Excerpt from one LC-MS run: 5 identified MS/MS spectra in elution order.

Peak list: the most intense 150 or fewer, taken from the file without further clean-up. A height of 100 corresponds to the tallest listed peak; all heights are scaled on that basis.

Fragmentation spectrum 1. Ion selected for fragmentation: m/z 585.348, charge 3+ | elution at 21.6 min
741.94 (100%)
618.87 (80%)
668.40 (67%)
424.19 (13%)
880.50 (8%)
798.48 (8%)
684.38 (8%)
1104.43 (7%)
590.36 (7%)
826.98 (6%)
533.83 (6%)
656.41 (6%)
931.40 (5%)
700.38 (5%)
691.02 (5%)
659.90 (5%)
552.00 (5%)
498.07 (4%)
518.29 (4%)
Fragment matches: 518.29 -> b5; 590.36 -> y10^2; 618.87 -> y11^2; 659.90 -> y12-NH3^2; 668.40 -> y12^2; 741.94 -> y13^2; 798.48 -> y14^2; 826.98 -> y15^2
Best hit: TGLFVGLNKGHVVTRR
Posterior probability: 90%
Runners-up: -
PTMs: none; Order taken from the database: L7-R16

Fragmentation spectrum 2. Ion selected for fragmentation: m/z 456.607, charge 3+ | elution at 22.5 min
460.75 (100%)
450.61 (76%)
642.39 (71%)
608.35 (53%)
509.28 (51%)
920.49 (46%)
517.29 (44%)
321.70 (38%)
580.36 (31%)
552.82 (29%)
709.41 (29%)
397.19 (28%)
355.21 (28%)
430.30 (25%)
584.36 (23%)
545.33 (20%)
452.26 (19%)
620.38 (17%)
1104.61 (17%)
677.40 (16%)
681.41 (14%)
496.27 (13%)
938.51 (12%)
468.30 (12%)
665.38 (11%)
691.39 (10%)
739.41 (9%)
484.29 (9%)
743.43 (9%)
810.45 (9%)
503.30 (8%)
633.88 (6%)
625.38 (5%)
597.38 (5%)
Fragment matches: 321.70 -> y6^2; 355.21 -> b7-NH3^2; 430.30 -> y4; 450.61 -> precursor-H2O^3; 452.26 -> b4-NH3; 460.75 -> b9-H2O^2; 509.28 -> b5-NH3; 517.29 -> b10-H2O^2; 545.33 -> y5; 552.82 -> b11-H2O^2; 597.38 -> a6; 608.35 -> b6-NH3; 620.38 -> y12^2; 625.38 -> b6; 642.39 -> y6; 709.41 -> b7-NH3; 743.43 -> y7; 920.49 -> b9-H2O; 938.51 -> b9; 1104.61 -> b11-H2O
Best hit: QAIRGVTPDIAVK
Posterior probability: 90%
Runners-up: -
PTMs: none; Order taken from the database: A2-V6, I10-K13

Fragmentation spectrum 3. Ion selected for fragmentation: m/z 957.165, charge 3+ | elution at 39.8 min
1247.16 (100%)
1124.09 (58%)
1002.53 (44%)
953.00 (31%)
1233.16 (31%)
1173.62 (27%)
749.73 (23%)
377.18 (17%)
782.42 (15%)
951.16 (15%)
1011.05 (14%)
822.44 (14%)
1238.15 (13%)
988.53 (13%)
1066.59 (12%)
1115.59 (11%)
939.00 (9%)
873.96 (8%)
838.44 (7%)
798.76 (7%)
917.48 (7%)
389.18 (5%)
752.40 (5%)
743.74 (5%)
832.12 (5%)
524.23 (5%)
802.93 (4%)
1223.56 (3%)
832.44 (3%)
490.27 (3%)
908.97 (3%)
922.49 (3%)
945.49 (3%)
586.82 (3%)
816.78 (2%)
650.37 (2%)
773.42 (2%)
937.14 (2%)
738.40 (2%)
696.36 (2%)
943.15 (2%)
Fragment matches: 490.27 -> int KDVF; 524.23 -> y5; 752.40 -> b12^2; 802.93 -> b13^2; 838.44 -> b14^2; 873.96 -> b15^2; 908.97 -> b16-NH3^2; 917.48 -> b16^2; 951.16 -> precursor-H2O^3; 953.00 -> b17^2; 1002.53 -> b18^2; 1066.59 -> b19^2; 1115.59 -> b20-NH3^2; 1124.09 -> b20^2; 1173.62 -> b21^2; 1238.15 -> b22-H2O^2; 1247.16 -> b22^2
Best hit: ERETLRNTLNYLTAASAVKDVFPSSS
Posterior probability: 90%
Runners-up: -
PTMs: none; Order taken from the database: E1-L12, P23-S26

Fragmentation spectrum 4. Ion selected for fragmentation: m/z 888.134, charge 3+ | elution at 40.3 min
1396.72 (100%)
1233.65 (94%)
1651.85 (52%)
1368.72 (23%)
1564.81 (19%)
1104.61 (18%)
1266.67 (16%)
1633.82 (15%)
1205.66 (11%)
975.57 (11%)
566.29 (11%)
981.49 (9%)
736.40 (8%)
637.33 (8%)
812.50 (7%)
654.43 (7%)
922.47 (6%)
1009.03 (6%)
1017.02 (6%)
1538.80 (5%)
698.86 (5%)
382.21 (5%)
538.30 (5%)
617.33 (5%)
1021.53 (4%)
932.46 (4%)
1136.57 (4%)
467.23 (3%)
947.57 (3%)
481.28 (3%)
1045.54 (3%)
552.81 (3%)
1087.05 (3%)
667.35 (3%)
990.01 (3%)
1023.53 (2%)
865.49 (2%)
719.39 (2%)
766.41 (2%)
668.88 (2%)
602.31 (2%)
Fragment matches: 382.21 -> int PNVA; 467.23 -> int PASPN; 538.30 -> int PNVAVG; 552.81 -> b10^2; 566.29 -> int PASPNV; 617.33 -> b11^2; 654.43 -> b6; 698.86 -> b12^2; 812.50 -> b8; 947.57 -> a9; 975.57 -> b9; 1017.02 -> b19^2; 1104.61 -> b10; 1205.66 -> a11; 1233.65 -> b11; 1266.67 -> y13; 1368.72 -> a12; 1396.72 -> b12; 1564.81 -> b14; 1633.82 -> b15-H2O; 1651.85 -> b15
Best hit: IRITGITGYEEYPASPNVAVGEVNL
Posterior probability: 90%
Runners-up: -
PTMs: none; Order taken from the database: I1-I6, T7-G8, P13-A14, P16-A19, V20-L25

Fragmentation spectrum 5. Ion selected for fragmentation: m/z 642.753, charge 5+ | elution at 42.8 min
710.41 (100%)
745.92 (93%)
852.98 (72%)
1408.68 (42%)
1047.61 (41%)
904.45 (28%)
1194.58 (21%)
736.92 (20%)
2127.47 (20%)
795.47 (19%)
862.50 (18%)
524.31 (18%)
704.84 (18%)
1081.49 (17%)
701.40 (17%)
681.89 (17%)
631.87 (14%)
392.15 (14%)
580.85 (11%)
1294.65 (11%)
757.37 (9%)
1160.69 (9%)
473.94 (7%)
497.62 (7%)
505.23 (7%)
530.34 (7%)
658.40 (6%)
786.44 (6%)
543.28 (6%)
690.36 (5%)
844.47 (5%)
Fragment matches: 392.15 -> int FDE; 473.94 -> y14^3; 497.62 -> y15^3; 524.31 -> y10^2; 530.34 -> y5; 580.85 -> y11^2; 658.40 -> y6; 681.89 -> y13^2; 701.40 -> y14-H2O^2; 710.41 -> y14^2; 736.92 -> y15-H2O^2; 745.92 -> y15^2; 795.47 -> y16^2; 844.47 -> y17-NH3^2; 852.98 -> y17^2; 862.50 -> y8; 1047.61 -> y10; 1160.69 -> y11
Best hit: LVFDEIFKEGDLVDVAGTTIGKGFQGGIKR
Posterior probability: 90%
Runners-up: -
PTMs: none; Order taken from the database: L1-V13, G21-K22, G23-F24, G26-R30

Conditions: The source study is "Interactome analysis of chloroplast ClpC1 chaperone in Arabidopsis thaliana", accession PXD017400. The sample was sourced from Arabidopsis thaliana. Strep-Tactin XT affinity purification, SDS-PAGE, 6 gel slices per lane, in-gel trypsin digestion, nanoLC C18 100 min gradient, Q Exactive data-dependent MS/MS. Experimental condition: material: rosette leaf, StrepTactin affinity eluate. Peptides were generated by digestion with trypsin. For these measurements the instrument was Q Exactive.